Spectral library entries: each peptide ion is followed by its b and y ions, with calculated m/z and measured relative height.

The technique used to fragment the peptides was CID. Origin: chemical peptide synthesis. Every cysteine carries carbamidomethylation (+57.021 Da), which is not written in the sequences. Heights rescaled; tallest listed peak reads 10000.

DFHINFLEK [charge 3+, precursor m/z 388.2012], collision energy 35
<pre>
444.22:10000 (b7++)
382.22:9175 (y6++)
450.75:7593 (y7++)
276.16:6270 (y2)
536.31:4446 (y4)
268.66:3896 (y4++)
314.15:3794 (b5++)
627.29:3538 (b5)
524.28:2703 (y8++)
774.36:2162 (b6)
147.11:1738 (y1)
325.68:1498 (y5++)
195.12:1088 (y3++)
263.10:1033 (b2)
400.16:884 (b3)
513.25:792 (b4)
508.75:537 (b8++)
257.13:394 (b4++)
650.35:331 (y5)
389.24:210 (y3)
763.43:58 (y6)
887.44:54 (b7)
</pre>

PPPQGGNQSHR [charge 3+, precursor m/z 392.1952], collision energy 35
<pre>
490.74:10000 (y9++)
539.26:9101 (y10++)
312.18:4167 (y2)
399.21:3702 (y3)
175.12:2707 (y1)
378.18:2260 (y7++)
420.22:1909 (b4)
527.27:1453 (y4)
195.11:1298 (b2)
500.73:1234 (b10++)
477.25:1032 (b5)
321.16:930 (y5++)
349.67:906 (y6++)
442.21:800 (y8++)
534.27:765 (b6)
200.11:678 (y3++)
264.14:538 (y4++)
648.31:504 (b7)
292.17:444 (b3)
156.59:431 (y2++)
755.35:391 (y7)
641.31:349 (y5)
776.37:218 (b8)
863.40:144 (b9)
883.41:21 (y8)
698.33:15 (y6)
</pre>

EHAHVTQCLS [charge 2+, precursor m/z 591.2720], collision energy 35
<pre>
538.75:10000 (b9++)
482.21:2961 (b8++)
574.27:2693 (b5)
507.22:687 (y4)
803.38:553 (b7)
379.16:450 (y3)
963.41:380 (b8)
675.32:352 (b6)
608.27:335 (y5)
526.75:284 (y9++)
707.34:260 (y6)
475.20:257 (b4)
219.13:180 (y2)
844.40:169 (y7)
402.19:160 (b7++)
915.44:150 (y8)
458.22:136 (y8++)
338.15:111 (b3)
338.16:111 (b6++)
267.11:101 (b2)
422.70:94 (y7++)
1076.49:33 (b9)
287.64:20 (b5++)
</pre>

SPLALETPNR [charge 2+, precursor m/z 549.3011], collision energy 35
<pre>
729.39:10000 (y6)
616.30:8901 (y5)
487.26:6670 (y4)
800.43:5278 (y7)
482.30:4883 (b5)
369.21:4690 (b4)
386.21:3721 (y3)
611.34:3594 (b6)
298.18:2083 (b3)
712.39:2029 (b7)
913.51:1444 (y8)
505.79:1418 (y9++)
457.26:1244 (y8++)
185.09:711 (b2)
923.48:169 (b9)
289.16:160 (y2)
365.20:146 (y6++)
175.12:134 (y1)
809.44:64 (b8)
1010.56:31 (y9)
308.66:9 (y5++)
</pre>

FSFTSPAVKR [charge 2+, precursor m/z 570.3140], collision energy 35
<pre>
453.26:10000 (y8++)
657.40:9287 (y6)
758.45:8452 (y7)
496.78:6221 (y9++)
905.52:3186 (y8)
235.11:1433 (b2)
175.12:1270 (y1)
329.21:1100 (y6++)
483.22:1093 (b4)
483.26:1093 (b9++)
379.73:1027 (y7++)
303.21:983 (y2)
285.69:923 (y5++)
473.32:658 (y4)
402.28:559 (y3)
992.55:504 (y9)
382.18:266 (b3)
837.41:264 (b8)
965.51:261 (b9)
738.35:99 (b7)
667.31:45 (b6)
570.26:25 (b5)
570.37:25 (y5)
</pre>

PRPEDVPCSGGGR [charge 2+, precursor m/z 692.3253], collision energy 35
<pre>
789.37:10000 (y8)
595.28:9634 (b5)
1130.49:4602 (y11)
254.16:1832 (b2)
904.39:1328 (y9)
480.26:1266 (b4)
643.80:1040 (y12++)
1209.53:363 (b12)
565.75:338 (y11++)
791.40:321 (b7)
593.25:248 (y6)
433.22:247 (y5)
1152.51:221 (b11)
346.18:204 (y4)
1095.49:198 (b10)
576.76:129 (b11++)
951.44:95 (b8)
1038.47:59 (b9)
548.25:58 (b10++)
476.22:56 (b8++)
1033.44:55 (y10)
232.14:52 (y2)
517.22:47 (y10++)
289.16:47 (y3)
351.21:42 (b3)
519.74:32 (b9++)
694.35:31 (b6)
452.70:13 (y9++)
297.13:8 (y6++)
</pre>

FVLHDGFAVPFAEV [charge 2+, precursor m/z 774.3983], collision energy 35
<pre>
986.51:10000 (b9)
562.29:9785 (y5)
715.86:2202 (b13++)
887.44:765 (b8)
1301.65:657 (y12)
1301.67:657 (b12)
661.36:577 (y6)
651.33:378 (y12++)
651.34:378 (b12++)
816.40:345 (b7)
1230.63:311 (b11)
732.39:141 (y7)
318.17:138 (y3)
1083.56:95 (b10)
615.82:93 (b11++)
1188.57:71 (y11)
465.23:64 (y4)
247.13:63 (y2)
247.14:63 (b2)
669.34:61 (b6)
612.31:55 (b5)
497.29:39 (b4)
1051.51:35 (y10)
879.46:33 (y8)
542.28:33 (b10++)
1430.71:29 (b13)
936.48:28 (y9)
360.23:13 (b3)
594.79:12 (y11++)
700.86:12 (y13++)
493.76:8 (b9++)
</pre>

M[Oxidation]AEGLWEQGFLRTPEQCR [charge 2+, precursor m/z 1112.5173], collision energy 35
<pre>
696.35:10000 (y11++)
689.30:5747 (y5)
790.35:4707 (y6)
463.21:4426 (y3)
1761.83:2866 (b15)
1039.00:2668 (y17++)
1391.68:2386 (y11)
1003.48:2269 (y16++)
910.45:1915 (y14++)
1434.68:1519 (b12)
946.45:1431 (y7)
853.91:1225 (y13++)
833.35:1105 (b7)
1535.73:1050 (b13)
1263.63:975 (y10)
1018.43:935 (b9)
632.32:910 (y10++)
760.87:877 (y12++)
961.41:797 (b8)
945.45:695 (b16++)
1278.58:682 (b11)
1025.46:599 (b17++)
1206.60:581 (y9)
704.31:486 (b6)
518.23:406 (b5)
816.90:404 (b14++)
603.81:392 (y9++)
881.42:389 (b15++)
592.25:358 (y4)
1520.73:247 (y12)
1889.89:216 (b16)
768.37:195 (b13++)
717.85:190 (b12++)
1632.78:161 (b14)
335.15:157 (y2)
405.14:151 (b4)
348.12:35 (b3)
</pre>

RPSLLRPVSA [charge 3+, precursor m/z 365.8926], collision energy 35
<pre>
503.81:10000 (b9++)
460.30:3047 (b8++)
421.76:649 (y8++)
177.09:646 (y2)
254.16:492 (b2)
454.28:398 (b4)
284.18:367 (b5++)
529.31:360 (y5)
373.21:281 (y4)
642.39:256 (y6)
321.70:252 (y6++)
341.19:188 (b3)
567.36:140 (b5)
171.10:127 (b3++)
362.23:92 (b6++)
470.28:51 (y9++)
410.76:36 (b7++)
276.16:35 (y3)
265.16:34 (y5++)
</pre>

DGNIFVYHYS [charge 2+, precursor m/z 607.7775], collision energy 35
<pre>
815.37:10000 (y6)
569.24:3401 (y4)
668.30:3289 (y5)
400.18:2715 (b4)
646.32:1732 (b6)
547.25:1307 (b5)
555.26:1125 (b9++)
406.17:1115 (y3)
287.10:1014 (b3)
946.44:934 (b8)
809.38:811 (b7)
928.46:685 (y7)
269.11:615 (y2)
521.75:204 (y8++)
473.72:140 (b8++)
550.26:110 (y9++)
1042.50:92 (y8)
1109.51:77 (b9)
1099.52:35 (y9)
408.19:18 (y6++)
173.06:14 (b2)
334.66:4 (y5++)
</pre>

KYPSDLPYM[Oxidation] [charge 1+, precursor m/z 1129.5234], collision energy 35
<pre>
838.37:10000 (y7)
704.36:9888 (b6)
426.17:5029 (y3)
1001.43:4104 (y8)
539.25:3445 (y4)
964.48:3330 (b8)
591.28:2137 (b5)
801.41:426 (b7)
329.12:252 (y2)
476.25:211 (b4)
389.22:124 (b3)
654.28:119 (y5)
741.31:115 (y6)
</pre>

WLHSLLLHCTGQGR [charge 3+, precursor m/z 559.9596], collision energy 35
<pre>
689.85:10000 (y12++)
621.32:3105 (y11++)
678.30:2205 (y6)
500.79:1326 (b8++)
746.40:1317 (y13++)
518.27:1296 (y5)
408.18:983 (y7++)
437.23:772 (b3)
580.81:625 (b9++)
524.26:598 (b4)
417.22:580 (y4)
521.27:541 (y9++)
815.36:499 (y7)
300.17:472 (b2)
863.51:386 (b7)
464.72:341 (y8++)
339.65:307 (y6++)
637.35:292 (b5)
631.33:238 (b10++)
750.43:204 (b6)
928.44:134 (y8)
175.12:116 (y1)
752.38:109 (b13++)
659.84:104 (b11++)
432.26:102 (b7++)
1000.57:96 (b8)
1041.53:88 (y9)
1154.61:78 (y10)
360.20:77 (y3)
232.14:70 (y2)
375.72:68 (b6++)
219.12:53 (b3++)
319.18:16 (b5++)
209.11:16 (y4++)
1241.64:15 (y11)
262.63:11 (b4++)
1160.60:10 (b9)
</pre>

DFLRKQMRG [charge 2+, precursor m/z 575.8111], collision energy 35
<pre>
538.30:10000 (b8++)
788.44:4941 (b6)
518.30:2869 (y8++)
532.29:2815 (b4)
363.18:1461 (y3)
263.10:1381 (b2)
460.24:1095 (b7++)
232.14:1089 (y2)
376.19:1011 (b3)
775.44:859 (y6)
888.52:723 (y7)
394.72:690 (b6++)
660.38:579 (b5)
388.22:555 (y6++)
491.24:551 (y4)
619.33:391 (y5)
310.17:317 (y5++)
919.48:156 (b7)
246.12:155 (y4++)
1075.58:53 (b8)
1035.59:27 (y8)
</pre>